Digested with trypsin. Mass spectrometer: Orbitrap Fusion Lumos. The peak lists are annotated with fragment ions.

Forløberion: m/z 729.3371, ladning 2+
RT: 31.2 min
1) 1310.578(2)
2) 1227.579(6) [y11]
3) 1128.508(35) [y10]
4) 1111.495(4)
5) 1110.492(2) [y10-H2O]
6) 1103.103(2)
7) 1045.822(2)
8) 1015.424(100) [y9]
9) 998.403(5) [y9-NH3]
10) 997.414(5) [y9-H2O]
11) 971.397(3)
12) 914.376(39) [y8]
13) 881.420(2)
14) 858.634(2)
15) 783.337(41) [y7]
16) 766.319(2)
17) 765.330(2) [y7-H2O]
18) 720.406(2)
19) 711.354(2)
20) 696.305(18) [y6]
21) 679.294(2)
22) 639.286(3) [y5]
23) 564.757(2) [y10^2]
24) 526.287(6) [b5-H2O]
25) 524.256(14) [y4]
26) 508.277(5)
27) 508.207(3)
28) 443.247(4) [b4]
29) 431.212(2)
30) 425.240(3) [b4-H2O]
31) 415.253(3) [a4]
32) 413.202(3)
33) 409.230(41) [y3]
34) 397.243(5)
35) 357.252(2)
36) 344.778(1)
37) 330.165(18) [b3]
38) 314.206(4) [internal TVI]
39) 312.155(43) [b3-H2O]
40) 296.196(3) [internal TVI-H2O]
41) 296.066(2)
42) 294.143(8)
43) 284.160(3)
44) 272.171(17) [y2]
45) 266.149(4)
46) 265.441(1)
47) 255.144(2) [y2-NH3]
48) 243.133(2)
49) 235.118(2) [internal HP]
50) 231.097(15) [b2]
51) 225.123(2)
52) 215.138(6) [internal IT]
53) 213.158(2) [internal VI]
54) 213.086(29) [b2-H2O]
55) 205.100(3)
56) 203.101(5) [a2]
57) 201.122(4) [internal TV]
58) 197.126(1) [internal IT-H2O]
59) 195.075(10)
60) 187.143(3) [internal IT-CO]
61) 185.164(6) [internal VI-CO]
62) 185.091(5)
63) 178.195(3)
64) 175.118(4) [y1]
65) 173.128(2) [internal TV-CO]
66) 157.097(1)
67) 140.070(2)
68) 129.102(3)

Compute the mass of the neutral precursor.
It comes to 1456.660 Da, via (m/z − 1.00728) × 2.

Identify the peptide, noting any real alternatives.
ETVITMSGDDHPR
Estimated probability: 99%

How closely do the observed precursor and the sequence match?
The deviation from the calculated m/z of 729.3381 is -1.4 ppm.